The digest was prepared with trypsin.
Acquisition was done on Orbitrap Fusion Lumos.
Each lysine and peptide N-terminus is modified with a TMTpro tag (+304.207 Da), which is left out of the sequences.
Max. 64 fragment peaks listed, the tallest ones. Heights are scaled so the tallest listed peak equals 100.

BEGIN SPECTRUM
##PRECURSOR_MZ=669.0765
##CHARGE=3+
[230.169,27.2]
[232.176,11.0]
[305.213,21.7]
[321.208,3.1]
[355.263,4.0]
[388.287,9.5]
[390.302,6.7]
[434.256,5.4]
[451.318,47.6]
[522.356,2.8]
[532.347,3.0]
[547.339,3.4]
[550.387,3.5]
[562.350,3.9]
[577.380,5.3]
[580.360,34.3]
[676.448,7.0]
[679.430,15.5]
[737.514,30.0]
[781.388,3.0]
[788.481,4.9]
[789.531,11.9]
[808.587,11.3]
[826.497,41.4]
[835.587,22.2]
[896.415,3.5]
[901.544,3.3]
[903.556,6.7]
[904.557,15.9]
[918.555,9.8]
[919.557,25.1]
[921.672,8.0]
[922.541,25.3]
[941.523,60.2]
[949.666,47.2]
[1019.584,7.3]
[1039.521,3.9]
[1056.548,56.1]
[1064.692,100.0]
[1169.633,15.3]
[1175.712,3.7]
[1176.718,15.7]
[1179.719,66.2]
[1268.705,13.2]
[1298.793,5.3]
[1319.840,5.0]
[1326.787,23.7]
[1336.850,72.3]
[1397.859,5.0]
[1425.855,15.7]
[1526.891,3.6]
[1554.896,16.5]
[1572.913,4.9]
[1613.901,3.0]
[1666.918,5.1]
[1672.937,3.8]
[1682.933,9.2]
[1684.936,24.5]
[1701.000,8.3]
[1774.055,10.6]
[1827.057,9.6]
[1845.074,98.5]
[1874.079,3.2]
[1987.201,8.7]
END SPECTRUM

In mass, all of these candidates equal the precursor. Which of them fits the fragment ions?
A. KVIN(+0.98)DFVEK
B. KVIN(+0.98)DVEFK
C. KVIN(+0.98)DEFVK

A, i.e. KVIN(+0.98)DFVEK. Matched ions (b and y): 15 for A, 11 for B and 12 for C.

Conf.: almost certain
Ions assigned: 305.213 -> cleaved tag, 451.318 -> y1, 562.350 -> y2-H2O, 580.360 -> y2, 679.430 -> y3, 737.514 -> b1, 808.587 -> a2, 826.497 -> y4, 921.672 -> a3, 941.523 -> y5, 949.666 -> b3, 1039.521 -> y6-NH3, 1056.548 -> y6, 1064.692 -> b4, 1169.633 -> y7, 1179.719 -> b5, 1268.705 -> y8, 1298.793 -> a6, 1326.787 -> b6, 1397.859 -> a7, 1425.855 -> b7, 1554.896 -> b8